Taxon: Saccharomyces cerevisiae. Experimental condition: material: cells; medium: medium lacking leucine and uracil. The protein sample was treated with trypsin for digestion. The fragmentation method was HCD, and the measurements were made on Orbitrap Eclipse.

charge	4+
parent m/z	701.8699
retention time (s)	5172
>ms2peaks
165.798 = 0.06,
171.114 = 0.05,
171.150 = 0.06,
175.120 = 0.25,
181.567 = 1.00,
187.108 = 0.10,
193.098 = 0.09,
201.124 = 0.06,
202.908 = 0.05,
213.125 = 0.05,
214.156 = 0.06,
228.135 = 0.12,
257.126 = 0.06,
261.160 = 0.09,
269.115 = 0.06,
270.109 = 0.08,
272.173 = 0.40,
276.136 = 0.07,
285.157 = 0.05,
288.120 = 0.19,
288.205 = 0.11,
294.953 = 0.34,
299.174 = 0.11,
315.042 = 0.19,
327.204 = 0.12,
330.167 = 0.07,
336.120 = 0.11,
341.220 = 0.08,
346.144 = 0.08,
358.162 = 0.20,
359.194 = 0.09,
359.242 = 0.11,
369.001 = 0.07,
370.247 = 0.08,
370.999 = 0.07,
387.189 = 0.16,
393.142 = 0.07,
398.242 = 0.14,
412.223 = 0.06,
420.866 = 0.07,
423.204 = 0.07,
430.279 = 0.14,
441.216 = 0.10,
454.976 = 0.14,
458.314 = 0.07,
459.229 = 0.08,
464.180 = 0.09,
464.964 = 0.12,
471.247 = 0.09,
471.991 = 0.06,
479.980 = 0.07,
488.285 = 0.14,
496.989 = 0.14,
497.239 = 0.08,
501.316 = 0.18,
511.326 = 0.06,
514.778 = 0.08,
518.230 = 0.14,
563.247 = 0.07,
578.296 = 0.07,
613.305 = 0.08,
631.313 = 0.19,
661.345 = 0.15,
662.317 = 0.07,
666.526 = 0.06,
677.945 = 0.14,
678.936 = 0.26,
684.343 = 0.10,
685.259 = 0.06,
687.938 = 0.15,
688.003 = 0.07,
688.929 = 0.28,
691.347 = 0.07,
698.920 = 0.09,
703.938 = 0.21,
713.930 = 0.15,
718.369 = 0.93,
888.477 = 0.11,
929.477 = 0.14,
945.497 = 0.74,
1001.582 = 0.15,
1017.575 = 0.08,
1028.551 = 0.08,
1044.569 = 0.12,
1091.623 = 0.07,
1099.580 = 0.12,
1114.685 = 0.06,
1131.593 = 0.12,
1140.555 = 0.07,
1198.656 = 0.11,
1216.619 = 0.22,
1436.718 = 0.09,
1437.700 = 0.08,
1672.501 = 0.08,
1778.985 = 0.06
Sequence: ATDVMLAGK(ac)VAVVAGYGDVGK(ac)GC(cam)AAALR [90%]
Modified residues: acetylation on K9, acetylation on K21 and carbamidomethylation on C23
Formula: C121H202N34O38S2
Monoisotopic mass: 2803.4361 Da
Mass error: +5.1 ppm
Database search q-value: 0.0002
Observed mass: 2803.450 Da
Stretches of unproven order: A1-D3, A7-K9, V13-Y16, G17-D18
Explained peaks: [(175.12, "y1"), (228.14, "internal VAG"), (270.11, "b3-H2O"), (285.16, "internal GK(ac)G"), (288.12, "b3"), (288.21, "y2"), (299.17, "internal AGK(ac)"), (327.20, "internal GK(ac)V"), (336.12, "internal YGD"), (341.22, "internal K(ac)VA"), (346.14, "internal DVM"), (359.19, "a4"), (359.24, "y3"), (387.19, "b4"), (393.14, "internal GYGD"), (398.24, "internal AGK(ac)V"), (430.28, "y4"), (459.23, "internal DVML"), (501.32, "y5"), (514.78, "b10++"), (518.23, "b5"), (613.31, "b6-H2O"), (631.31, "b6"), (661.35, "y6"), (684.34, "b7-H2O"), (718.37, "y7"), (888.48, "y8"), (929.48, "b9"), (945.50, "y9"), (1028.55, "b10"), (1044.57, "y10"), (1099.58, "b11"), (1198.66, "b12"), (1216.62, "y12")]